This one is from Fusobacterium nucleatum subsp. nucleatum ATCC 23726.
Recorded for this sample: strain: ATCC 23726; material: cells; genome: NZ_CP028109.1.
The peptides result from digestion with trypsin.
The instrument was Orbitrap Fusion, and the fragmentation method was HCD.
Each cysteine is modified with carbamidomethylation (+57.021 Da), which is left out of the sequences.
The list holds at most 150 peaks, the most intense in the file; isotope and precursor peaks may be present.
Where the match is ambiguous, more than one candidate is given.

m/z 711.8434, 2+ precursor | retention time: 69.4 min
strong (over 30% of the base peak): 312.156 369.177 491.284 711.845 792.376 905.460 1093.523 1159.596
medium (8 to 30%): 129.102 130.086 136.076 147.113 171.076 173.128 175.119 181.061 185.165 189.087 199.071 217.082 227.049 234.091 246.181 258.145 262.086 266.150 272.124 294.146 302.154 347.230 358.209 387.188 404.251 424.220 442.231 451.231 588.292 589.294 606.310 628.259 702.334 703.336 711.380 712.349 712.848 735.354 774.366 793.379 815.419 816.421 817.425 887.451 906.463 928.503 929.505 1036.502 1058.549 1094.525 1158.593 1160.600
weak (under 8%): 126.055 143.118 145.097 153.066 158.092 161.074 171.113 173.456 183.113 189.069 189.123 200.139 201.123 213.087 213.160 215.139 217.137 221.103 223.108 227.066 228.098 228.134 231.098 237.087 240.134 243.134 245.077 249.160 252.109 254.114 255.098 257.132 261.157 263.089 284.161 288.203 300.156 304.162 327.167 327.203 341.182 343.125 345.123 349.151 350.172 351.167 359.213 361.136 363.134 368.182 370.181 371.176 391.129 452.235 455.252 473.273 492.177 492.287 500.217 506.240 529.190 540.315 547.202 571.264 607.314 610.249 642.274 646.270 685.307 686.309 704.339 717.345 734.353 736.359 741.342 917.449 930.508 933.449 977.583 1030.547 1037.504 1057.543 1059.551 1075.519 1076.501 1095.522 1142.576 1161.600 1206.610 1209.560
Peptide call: ESLGMLGEDSGTVK (99%)
Modified residues: none
Elemental formula: C58H99N15O24S
Precursor mass error: +1.0 ppm
Backbone bonds with an ion: 12 of 13
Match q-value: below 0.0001
Species: Fusobacterium nucleatum
Neutral mass: 1421.672 Da
Stretches of unproven order: E1-S2
Assignments:
- 129.102: y1-18
- 130.086: y1-17
- 143.118: LG-28 internal
- 147.113: y1
- 161.074: GM-28 internal
- 171.113: LG internal
- 173.128: SL-28 internal
- 183.113: SL-18 internal
- 189.069: GM internal
- 189.087: a2
- 199.071: b2-18
- 201.123: SL internal
- 217.082: b2
- 227.066: ED-18 internal
- 240.134: SLG-18 internal
- 245.077: ED internal
- 246.181: y2
- 258.145: SLG internal
- 300.156: LGE internal
- 302.154: LGM internal
- 312.156: b3-18
- 347.230: y3
- 361.136: DSGT internal
- 368.182: y7^2
- 369.177: b4-18
- 370.181: b4-18 13C
- 387.188: b4
- 404.251: y4
- 473.273: y5-18
- 491.284: y5
- 492.287: y5 13C
- 500.217: b5-18
- 606.310: y6
- 607.314: y6 13C
- 703.336: parent-17^2
- 711.845: parent^2
- 712.349: parent^2 13C
- 712.848: parent^2 13C2
- 717.345: y7-18
- 735.354: y7
- 736.359: y7 13C
- 774.366: y8-18
- 792.376: y8
- 793.379: y8 13C
- 887.451: y9-18
- 905.460: y9
- 906.463: y9 13C
- 1036.502: y10
- 1037.504: y10 13C
- 1075.519: y11-18
- 1076.501: y11-17
- 1093.523: y11
- 1094.525: y11 13C
- 1095.522: y11 13C2
- 1206.610: y12
Probably mixed in: TCTELLNHFRE [z=2] - b2 262.086, y2 304.162, b3 363.134, y3 451.231, b4 492.177, y4 588.292, y5 702.334, y6 815.419, y7 928.503, y8 1057.543, y9 1158.593